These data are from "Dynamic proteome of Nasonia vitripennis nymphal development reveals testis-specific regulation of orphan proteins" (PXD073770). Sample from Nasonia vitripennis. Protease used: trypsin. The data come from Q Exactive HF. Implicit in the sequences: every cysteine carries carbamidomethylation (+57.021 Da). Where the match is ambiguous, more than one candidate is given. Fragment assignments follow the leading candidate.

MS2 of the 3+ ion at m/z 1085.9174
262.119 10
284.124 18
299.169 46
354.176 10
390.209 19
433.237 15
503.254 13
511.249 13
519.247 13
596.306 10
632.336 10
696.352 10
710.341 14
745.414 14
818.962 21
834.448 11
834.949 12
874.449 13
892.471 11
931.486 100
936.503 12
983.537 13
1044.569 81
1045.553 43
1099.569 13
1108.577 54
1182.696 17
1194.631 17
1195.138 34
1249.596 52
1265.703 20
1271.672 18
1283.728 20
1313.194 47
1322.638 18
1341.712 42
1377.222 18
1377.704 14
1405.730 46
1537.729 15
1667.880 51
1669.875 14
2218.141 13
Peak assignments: 433.237 = y4, 596.306 = y5 +Y, 710.341 = y6 +N, 936.503 = y8 +LL, 1322.638 = y11 +QEE, 1108.577 = y19++, 1313.194 = y23++, 1341.712 = y24++ +G, 1377.222 = y25++ +A, 1405.730 = y26++ +G, 299.169 = b3 +AIN, 503.254 = b5 +FG, 1099.569 = y19-H2O++
ID: AINFGAGPAQLPLEVLKDVQEELLNYANTK - 0.90
Elemental formula: C147H235N37O46
Theoretical neutral mass: 3254.7187 Da
Backbone bonds with an ion: 11 of 29
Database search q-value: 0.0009